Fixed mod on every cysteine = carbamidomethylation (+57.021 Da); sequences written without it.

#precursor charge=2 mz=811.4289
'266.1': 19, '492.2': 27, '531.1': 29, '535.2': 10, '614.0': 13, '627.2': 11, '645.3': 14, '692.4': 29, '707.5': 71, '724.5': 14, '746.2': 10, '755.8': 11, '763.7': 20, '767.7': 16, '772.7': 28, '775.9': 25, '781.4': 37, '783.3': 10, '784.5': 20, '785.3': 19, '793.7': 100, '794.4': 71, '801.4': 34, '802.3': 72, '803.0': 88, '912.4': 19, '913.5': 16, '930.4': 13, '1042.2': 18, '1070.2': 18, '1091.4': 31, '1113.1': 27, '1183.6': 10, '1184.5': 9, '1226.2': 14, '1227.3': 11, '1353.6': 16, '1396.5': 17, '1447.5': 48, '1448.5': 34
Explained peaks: y5 (531.1) | y7 +NR (801.4) | y8 +E (930.4) | y13(2+) (707.5) | y14(2+) +H (775.9) | b3 +AHG (266.1) | b5 +LL (492.2) | b7 +AE (692.4) | b10 +ENR (1091.4) | b14 (1447.5) | b14(2+) (724.5) | y7-H2O (783.3) | y8-H2O (912.4) | a6 (535.2) | parent-H2O(2+) (802.3) | b14 13C (1448.5)
Matches:
1. AHGLLAEENRGLGER (very strong)
Mods: none | Chemical formula: C67H112N24O23 | Error: +6.2 ppm | Matched intensity: 44% | Bond coverage: 8 of 14 | Protein: Nuclear mitotic apparatus protein 1 (NUMA1, Q14980) | Protein's organism: Homo sapiens | Measured neutral mass: 1620.843 Da

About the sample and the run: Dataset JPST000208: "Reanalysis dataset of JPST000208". The sample is from Homo sapiens. Conditions of this sample: material: cultured cells; health: colorectal cancer; mixed cell lines: SW480 (non-metastatic) and SW620 (metastatic). Digested with trypsin. Acquisition instrument: LTQ Orbitrap Velos. The fragment scans are low resolution (about ±0.5 m/z).